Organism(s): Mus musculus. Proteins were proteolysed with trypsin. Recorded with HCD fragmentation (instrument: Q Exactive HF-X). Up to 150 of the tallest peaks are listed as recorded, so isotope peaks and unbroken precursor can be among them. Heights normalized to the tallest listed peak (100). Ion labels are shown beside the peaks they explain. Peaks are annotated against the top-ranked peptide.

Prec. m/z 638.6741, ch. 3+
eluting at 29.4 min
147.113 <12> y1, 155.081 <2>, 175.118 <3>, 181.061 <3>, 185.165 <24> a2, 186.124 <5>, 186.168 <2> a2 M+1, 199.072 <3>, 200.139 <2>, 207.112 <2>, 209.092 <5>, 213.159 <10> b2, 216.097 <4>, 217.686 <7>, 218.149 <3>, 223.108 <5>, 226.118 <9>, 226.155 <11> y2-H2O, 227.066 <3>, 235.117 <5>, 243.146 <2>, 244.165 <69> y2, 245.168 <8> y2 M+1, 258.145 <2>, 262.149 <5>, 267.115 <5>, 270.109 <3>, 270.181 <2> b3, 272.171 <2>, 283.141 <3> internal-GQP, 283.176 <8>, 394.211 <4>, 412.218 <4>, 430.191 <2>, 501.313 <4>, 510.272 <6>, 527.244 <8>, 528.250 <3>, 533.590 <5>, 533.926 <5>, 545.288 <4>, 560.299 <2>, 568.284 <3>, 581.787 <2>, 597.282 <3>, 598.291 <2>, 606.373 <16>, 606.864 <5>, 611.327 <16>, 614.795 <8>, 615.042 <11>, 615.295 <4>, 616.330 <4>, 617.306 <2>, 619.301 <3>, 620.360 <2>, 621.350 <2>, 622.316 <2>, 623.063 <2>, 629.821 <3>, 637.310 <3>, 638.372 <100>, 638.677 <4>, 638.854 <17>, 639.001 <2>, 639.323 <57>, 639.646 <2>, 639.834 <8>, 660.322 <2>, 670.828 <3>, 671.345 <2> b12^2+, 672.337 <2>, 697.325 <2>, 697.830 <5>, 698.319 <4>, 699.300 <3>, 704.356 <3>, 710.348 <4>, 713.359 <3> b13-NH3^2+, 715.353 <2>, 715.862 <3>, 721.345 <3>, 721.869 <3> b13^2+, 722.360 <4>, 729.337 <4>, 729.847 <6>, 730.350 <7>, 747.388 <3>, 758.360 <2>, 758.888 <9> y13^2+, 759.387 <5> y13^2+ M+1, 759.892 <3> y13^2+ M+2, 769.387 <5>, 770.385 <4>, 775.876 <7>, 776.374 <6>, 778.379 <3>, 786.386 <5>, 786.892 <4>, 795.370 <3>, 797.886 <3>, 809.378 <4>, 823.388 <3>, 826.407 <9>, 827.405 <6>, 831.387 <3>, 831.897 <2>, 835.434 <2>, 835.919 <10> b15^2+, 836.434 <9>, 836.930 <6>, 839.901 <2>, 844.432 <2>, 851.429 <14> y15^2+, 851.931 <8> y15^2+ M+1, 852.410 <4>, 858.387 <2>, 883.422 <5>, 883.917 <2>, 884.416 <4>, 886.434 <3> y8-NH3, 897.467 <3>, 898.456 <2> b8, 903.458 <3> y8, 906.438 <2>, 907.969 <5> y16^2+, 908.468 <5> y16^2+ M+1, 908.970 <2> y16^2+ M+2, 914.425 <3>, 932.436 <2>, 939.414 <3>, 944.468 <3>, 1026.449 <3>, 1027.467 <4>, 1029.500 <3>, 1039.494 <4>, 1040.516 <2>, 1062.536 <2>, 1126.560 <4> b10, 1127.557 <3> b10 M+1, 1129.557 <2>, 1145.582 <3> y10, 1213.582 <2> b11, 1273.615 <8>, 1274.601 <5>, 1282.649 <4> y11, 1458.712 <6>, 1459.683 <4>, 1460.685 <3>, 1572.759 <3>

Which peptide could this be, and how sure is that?
VLGQPHHELDSKTIDPK
ID confidence: near certain, 99%

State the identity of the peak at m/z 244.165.
The signal at m/z 244.165 corresponds to y2, namely the last 2 residues (PK), charge 1+.

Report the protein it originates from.
RNA-binding protein Musashi homolog 2 (Msi2, Q920Q6), residues 78 to 94 (not unique: other genes encoding it, 1).

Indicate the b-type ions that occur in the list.
b2, b3, b8, b10, b11, b12, b13 and b15.